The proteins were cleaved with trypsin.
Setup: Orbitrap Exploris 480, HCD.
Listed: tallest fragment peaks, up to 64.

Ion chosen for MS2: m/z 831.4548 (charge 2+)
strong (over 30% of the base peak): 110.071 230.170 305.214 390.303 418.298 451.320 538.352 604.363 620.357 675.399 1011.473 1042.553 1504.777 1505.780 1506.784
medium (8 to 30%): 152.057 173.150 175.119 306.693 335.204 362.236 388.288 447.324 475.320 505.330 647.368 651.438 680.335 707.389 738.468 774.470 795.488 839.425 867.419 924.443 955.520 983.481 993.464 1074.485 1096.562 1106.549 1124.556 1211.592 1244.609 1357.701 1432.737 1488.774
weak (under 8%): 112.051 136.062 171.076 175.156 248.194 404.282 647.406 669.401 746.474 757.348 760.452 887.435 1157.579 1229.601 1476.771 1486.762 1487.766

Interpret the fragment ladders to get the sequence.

For the precursor at m/z 831.4548 in charge state 2+, the neutral mass is 1660.895 Da.

Reading the y ions from the C-terminus, with water plus a proton (19.018) as the start:
y1 451.320: +432.302 = K(+304.21)
y2 538.352: +87.032 = S
y3 651.438: +113.086 = L/I
y4 738.468: +87.030 = S
y5 795.488: +57.020 = G
y6 955.520: +160.032 = C(+57.02)
y7 1042.553: +87.033 = S
y8 1157.579: +115.026 = D
y9 1244.609: +87.030 = S
Mass difference, last y ion to MH+: 417.29 = L/I with the terminal +304.21

b ladder, starting at 1.007 for a proton, read from the N-terminus:
b1 418.298: +417.291 = L/I with the terminal +304.21
b2 505.330: +87.032 = S
b3 620.357: +115.027 = D
b4 707.389: +87.032 = S
b5 867.419: +160.030 = C(+57.02)
b6 924.443: +57.024 = G
b7 1011.473: +87.030 = S
b8 1124.556: +113.083 = L/I
b9 1211.592: +87.036 = S
The last b ion falls 432.30 short of MH+ minus water, which corresponds to K(+304.21)

Spectrum assigned to (+304.21)-LSDSC(+57.02)GSISK(+304.21) (calc. 1660.895 Da). Telling L from I takes more than these masses.

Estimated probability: 99%
Annotation: [(305.214, "intact tag"), (390.303, "a1"), (418.298, "b1"), (451.320, "y1"), (505.330, "b2"), (538.352, "y2"), (620.357, "b3"), (651.438, "y3"), (707.389, "b4"), (738.468, "y4"), (795.488, "y5"), (839.425, "a5"), (867.419, "b5"), (924.443, "b6"), (955.520, "y6"), (983.481, "a7"), (993.464, "b7-18"), (1011.473, "b7"), (1042.553, "y7"), (1096.562, "a8"), (1106.549, "b8-18"), (1124.556, "b8"), (1157.579, "y8"), (1211.592, "b9"), (1244.609, "y9")]